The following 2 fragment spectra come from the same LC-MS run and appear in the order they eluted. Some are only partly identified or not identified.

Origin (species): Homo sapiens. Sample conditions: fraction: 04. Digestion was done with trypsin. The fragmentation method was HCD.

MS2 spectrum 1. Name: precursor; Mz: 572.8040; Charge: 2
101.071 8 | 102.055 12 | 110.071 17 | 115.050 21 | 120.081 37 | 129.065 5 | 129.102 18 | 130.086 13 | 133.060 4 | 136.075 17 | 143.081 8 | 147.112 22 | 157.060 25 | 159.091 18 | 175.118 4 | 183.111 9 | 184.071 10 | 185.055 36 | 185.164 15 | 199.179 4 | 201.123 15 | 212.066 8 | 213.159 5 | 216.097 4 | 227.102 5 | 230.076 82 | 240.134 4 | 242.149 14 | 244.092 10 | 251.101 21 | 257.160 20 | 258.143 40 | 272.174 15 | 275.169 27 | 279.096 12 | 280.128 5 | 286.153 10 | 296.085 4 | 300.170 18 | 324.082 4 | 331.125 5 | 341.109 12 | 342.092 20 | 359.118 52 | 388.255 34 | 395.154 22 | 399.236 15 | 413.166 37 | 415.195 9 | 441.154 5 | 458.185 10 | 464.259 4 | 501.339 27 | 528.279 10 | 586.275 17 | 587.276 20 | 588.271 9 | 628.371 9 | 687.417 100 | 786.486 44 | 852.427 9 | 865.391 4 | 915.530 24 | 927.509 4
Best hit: NN(deam)EVWLIQK [leaning, 65%]; alternatively N(deam)NEVWLIQK [doubtful, 30%]
Species: Homo sapiens
Peaks accounted for, taking the likeliest candidate: y5 = 687.417 | b2 = 230.076 | b3 = 359.118 | y6 = 786.486 | y2-NH3 = 258.143 | y3 = 388.255 | y2 = 275.169 | y4 = 501.339 | y7 = 915.530 | y1 = 147.112 | y2-H2O = 257.160 | b3-NH3 = 342.092 | y1-H2O = 129.102 | imm W = 159.091 | internal WL = 300.170 | internal VWL = 399.236 | internal WL-CO = 272.174 | internal IQ = 242.149 | y1-NH3 = 130.086 | imm E = 102.055 | b3-H2O = 341.109 | internal VW = 286.153 | b4 = 458.185 | internal EVWL = 528.279 | internal EVW = 415.195 | b7-H2O = 852.427 | imm Q = 101.071 | b2-H2O = 212.066 | b4-NH3 = 441.154 | a3 = 331.125

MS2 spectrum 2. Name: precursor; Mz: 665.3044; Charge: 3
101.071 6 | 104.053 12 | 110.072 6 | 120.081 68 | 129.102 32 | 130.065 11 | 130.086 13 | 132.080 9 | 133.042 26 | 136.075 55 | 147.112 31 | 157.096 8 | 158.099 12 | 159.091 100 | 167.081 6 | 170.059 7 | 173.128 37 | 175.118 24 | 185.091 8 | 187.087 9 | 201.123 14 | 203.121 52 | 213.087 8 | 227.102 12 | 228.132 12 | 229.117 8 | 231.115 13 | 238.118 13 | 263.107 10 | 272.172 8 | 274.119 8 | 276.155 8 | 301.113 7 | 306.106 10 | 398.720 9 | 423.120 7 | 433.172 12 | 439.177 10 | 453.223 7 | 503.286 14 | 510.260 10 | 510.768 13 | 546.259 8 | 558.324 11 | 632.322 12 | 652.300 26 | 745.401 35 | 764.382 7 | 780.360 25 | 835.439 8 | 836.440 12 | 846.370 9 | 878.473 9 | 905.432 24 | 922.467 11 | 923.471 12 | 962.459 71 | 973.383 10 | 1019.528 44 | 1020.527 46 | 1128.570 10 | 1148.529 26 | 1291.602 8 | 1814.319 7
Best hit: MVSDINN(deam)AWGC(cam)LEQVEK [tentative, 50%]; alternatively MVSDIN(deam)NAWGC(cam)LEQVEK [tentative, 50%]
Species: Homo sapiens
Peaks accounted for, taking the likeliest candidate: imm W = 159.091 | y8 = 962.459 | a2 = 203.121 | y6 = 745.401 | y1-H2O = 129.102 | y1 = 147.112 | imm C(cam) = 133.042 | y9 = 1148.529 | y7 = 905.432 | y4 = 503.286 | y1-NH3 = 130.086 | b2 = 231.115 | y5 = 632.322 | b4 = 433.172 | imm M = 104.053 | b8 = 846.370 | y2 = 276.155 | b5 = 546.259 | internal NN(deam)A = 301.113 | y7(2+) = 453.223 | imm Q = 101.071